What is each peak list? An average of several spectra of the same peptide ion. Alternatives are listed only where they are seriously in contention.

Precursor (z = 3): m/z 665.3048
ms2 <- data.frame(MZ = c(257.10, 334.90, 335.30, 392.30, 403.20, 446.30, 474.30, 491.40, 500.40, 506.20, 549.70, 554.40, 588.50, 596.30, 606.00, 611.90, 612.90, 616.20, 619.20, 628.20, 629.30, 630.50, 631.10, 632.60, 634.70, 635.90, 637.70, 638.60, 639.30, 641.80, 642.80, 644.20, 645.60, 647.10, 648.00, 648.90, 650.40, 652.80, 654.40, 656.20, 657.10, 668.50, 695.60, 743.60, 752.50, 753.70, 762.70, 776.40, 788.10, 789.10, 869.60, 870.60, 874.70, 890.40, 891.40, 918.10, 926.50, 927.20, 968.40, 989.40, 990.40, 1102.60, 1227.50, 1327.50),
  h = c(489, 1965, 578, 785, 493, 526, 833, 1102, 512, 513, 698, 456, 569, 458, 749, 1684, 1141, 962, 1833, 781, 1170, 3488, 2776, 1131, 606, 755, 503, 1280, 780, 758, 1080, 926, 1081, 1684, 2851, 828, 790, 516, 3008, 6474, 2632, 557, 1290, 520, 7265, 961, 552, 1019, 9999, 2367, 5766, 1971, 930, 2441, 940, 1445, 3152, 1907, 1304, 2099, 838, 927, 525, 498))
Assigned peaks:
500.40	y4
668.50	y6
334.90	y6++
630.50	y11++
695.60	y12++
752.50	y13++
788.10	y14++
869.60	y15++
926.50	y16++
641.80	y17+++
257.10	b3
491.40	b5
1227.50	b11
554.40	y5-NH3
650.40	y6-H2O
403.20	b4-NH3
474.30	b5-NH3
Peptide: AANYANEYSQDVPASTHR
Match confidence: near certain
Mods: none | Monoisotopic mass: 1992.8926 Da | Backbone bonds with an ion: 10 of 17 | From protein: Uncharacterized protein C63.14 (SPCC63.14, Q9Y7U0)

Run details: The sample was taken from Schizosaccharomyces pombe. Fragmentation type: CID. Fragment m/z values are accurate only to about 0.5.